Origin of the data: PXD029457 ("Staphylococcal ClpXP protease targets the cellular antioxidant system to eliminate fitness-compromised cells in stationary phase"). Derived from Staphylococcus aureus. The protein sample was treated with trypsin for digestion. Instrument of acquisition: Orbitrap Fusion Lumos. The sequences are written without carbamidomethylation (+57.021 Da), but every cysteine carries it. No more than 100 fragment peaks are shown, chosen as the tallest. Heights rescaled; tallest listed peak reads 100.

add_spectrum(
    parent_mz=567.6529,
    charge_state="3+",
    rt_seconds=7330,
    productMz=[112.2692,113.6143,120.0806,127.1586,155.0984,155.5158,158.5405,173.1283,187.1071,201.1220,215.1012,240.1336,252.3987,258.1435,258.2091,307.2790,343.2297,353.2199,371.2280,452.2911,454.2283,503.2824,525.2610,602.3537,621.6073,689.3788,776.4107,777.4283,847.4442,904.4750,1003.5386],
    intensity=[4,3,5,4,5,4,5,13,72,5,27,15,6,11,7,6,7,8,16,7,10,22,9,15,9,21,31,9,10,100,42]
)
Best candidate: DVLGSIIVGASSVDQLK
Confidence: 0.99
Mods: none | Molecular formula: C74H129N19O26 | Theoretical neutral mass: 1699.9356 Da | Precursor error: +0.7 ppm | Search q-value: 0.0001 | Observed mass: 1699.937 Da | Specificity: one end was not made by the enzyme | Order taken from the database: D1-V2, L3-I7, D14-K17
Peak assignments:
m/z 503.2824: y4
m/z 602.3537: y5 +V
m/z 689.3788: y6 +S
m/z 776.4107: y7 +S
m/z 847.4442: y8 +A
m/z 904.4750: y9 +G
m/z 1003.5386: y10 +V
m/z 215.1012: b2 +DV
m/z 371.2280: y3-NH3
m/z 454.2283: b5-H2O
m/z 187.1071: a2
m/z 173.1283: internal SI-CO
m/z 201.1220: internal SI
m/z 240.1336: internal LGS-H2O
m/z 258.1435: internal LGS